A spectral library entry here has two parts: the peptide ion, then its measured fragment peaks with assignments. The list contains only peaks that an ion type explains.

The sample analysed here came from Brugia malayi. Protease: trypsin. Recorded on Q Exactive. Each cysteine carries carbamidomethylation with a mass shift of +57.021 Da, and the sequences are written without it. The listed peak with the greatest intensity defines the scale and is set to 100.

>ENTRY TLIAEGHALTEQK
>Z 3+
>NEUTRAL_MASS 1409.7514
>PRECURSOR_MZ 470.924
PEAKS
(101.0711,16)[imm(Q)] (102.0550,9)[imm(E)] (110.0713,35)[imm(H)] (129.1020,19)[y1-H2O]
(130.0861,10)[y1-NH3] (147.1124,10)[y1] (157.1331,10)[int. IA-CO] (167.0923,6)[int. GH-CO]
(173.0916,4)[int. AE-CO] (185.1281,8)[int. IA] (187.1436,100)[a2] (195.0871,5)[int. GH]
(199.1798,8)[int. LI-CO] (201.0865,3)[int. AE] (209.1026,4)[int. HA] (215.1385,23)[b2]
(227.1748,4)[int. LI] (257.1598,6)[y2-H2O] (258.1440,10)[y2-NH3] (266.1233,4)[int. GHA]
(275.1706,5)[y2] (306.1186,3)[int. EGH-H2O] (324.1289,4)[int. EGH] (395.1667,6)[int. AEGH]
(413.7235,3)[y7^2] (442.2332,6)[y8^2] (505.2614,4)[y4] (506.7547,8)[y9^2]
(542.2734,23)[y10^2] (598.8150,41)[y11^2] (618.3456,4)[y5] (655.3555,2)[y12^2]
(689.3798,7)[y6] (883.4592,3)[y8]
Est. probability: 99%

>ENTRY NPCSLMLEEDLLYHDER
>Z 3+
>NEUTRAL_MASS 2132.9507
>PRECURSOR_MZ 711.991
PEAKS
(102.0552,21)[imm(E)] (104.0529,15)[imm(M)] (110.0713,52)[imm(H)] (133.0428,26)[imm(C(cam))]
(136.0755,17)[imm(Y)] (173.1283,16)[int. SL-CO] (175.1185,44)[y1] (184.1074,10)[a2]
(195.0760,14)[b2-NH3] (201.1230,15)[int. SL] (212.1026,17)[b2] (215.1386,12)[int. LE-CO]
(230.0953,16)[int. PC-CO] (243.1334,15)[int. LE] (245.0758,9)[int. ED] (253.0926,22)[int. HD]
(258.0901,13)[int. PC] (278.6261,22)[y4^2] (301.1289,17)[int. YH] (304.1606,100)[y2]
(343.1419,12)[int. CSL-H2O] (355.1064,15)[b3-NH3] (360.1578,9)[y5^2] (361.1527,10)[int. CSL]
(416.1550,9)[int. YHD] (416.7006,12)[y6^2] (419.1871,15)[y3] (442.1393,8)[b4-NH3]
(487.2037,8)[int. LEED] (556.2461,40)[y4] (659.7957,10)[y10^2] (673.9739,26)[y16^3]
(674.3085,37)[y16^3 isotope] (705.9858,10)[p-H2O^3] (716.3387,20)[y11^2] (719.3081,60)[y5]
(781.8588,20)[y12^2] (782.3644,32)[y12^2 isotope] (832.3939,26)[y6] (881.9119,8)[y14^2]
(882.4175,12)[y14^2 isotope] (945.4767,20)[y7] (961.9290,8)[y15^2] (962.4310,17)[y15^2 isotope]
(1060.4980,13)[y8] (1189.5400,9)[y9] (1318.5800,14)[y10] (1431.6660,9)[y11]
Est. probability: 99%

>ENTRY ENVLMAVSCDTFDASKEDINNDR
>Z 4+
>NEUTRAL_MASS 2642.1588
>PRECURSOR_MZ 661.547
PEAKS
(102.0551,21)[a1] (104.0530,20)[imm(M)] (120.0807,100)[imm(F)] (133.0428,37)[imm(C(cam))]
(143.1176,26)[int. AV-CO] (159.0760,16)[int. AS] (171.1123,23)[int. AV] (175.1186,65)[y1]
(187.1073,14)[int. VS] (199.0708,22)[int. DT-H2O] (203.0843,24)[int. MA] (216.1337,18)[int. SK]
(217.0813,19)[int. DT] (217.1365,19)[int. LM-CO] (220.0745,14)[int. SC-CO] (226.0816,51)[b2-H2O]
(230.0589,13)[int. SC-H2O] (244.0921,75)[b2] (245.1313,20)[int. LM] (248.0691,33)[int. SC]
(263.1019,20)[int. FD] (276.0644,22)[int. CD] (325.1494,55)[b3-H2O] (343.1601,59)[b3]
(363.0959,22)[int. SCD] (438.2336,42)[b4-H2O] (456.2441,24)[b4] (518.2301,40)[y4]
(545.7591,21)[y9^2] (569.2729,15)[b5-H2O] (581.2764,33)[y10^2] (587.2838,20)[b5]
(631.3136,50)[y5] (638.7901,62)[y11^2] (641.2933,22)[b6-NH3] (658.3207,51)[b6]
(712.3236,74)[y12^2] (746.3402,42)[y6] (757.3913,15)[b7] (762.8479,48)[y13^2]
(763.3494,49)[y13^2 isotope] (811.3561,21)[y14-H2O^2] (820.3609,82)[y14^2] (875.3837,54)[y7]
(900.3765,46)[y15^2] (934.8876,26)[y16-H2O^2] (943.8926,95)[y16^2] (1003.4770,17)[y8]
(1090.5120,28)[y9] (1161.5450,21)[y10] (1276.5730,20)[y11]
Est. probability: 99%